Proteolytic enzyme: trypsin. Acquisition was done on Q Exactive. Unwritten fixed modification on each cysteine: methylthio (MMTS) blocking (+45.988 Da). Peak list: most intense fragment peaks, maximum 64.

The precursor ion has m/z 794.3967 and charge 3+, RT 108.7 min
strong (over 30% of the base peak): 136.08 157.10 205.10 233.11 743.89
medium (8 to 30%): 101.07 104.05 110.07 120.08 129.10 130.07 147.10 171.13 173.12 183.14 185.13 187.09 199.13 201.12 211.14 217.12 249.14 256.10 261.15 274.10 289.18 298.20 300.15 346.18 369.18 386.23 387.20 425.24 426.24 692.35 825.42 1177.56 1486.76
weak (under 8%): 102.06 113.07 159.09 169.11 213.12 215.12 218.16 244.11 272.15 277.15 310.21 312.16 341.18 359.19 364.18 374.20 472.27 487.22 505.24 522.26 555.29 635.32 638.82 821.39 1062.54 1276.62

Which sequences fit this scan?
TMLGESLYPLVDQLEHEHAAK [99%]

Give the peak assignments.
imm M 104.05
imm H 110.07
imm Y 136.08
y2-NH3 201.12
a2 205.10
int(GES) 274.10
int(LGE) 300.15
b3 346.18
int(SLY) 364.18
int(PLVD) 425.24
y4 426.24
y5 555.29
y11++ 638.82
y6 692.35
y13++ 743.89
y7 821.39
y14++ 825.42
y9 1062.54
y10 1177.56
y11 1276.62
y13 1486.76

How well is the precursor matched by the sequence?
The calculated m/z is 794.3984, so the error is -2.1 ppm.

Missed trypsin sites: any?
No.

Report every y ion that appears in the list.
y4, y5, y6, y7, y9, y10, y11, y13 and y14.

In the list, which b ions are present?
b3.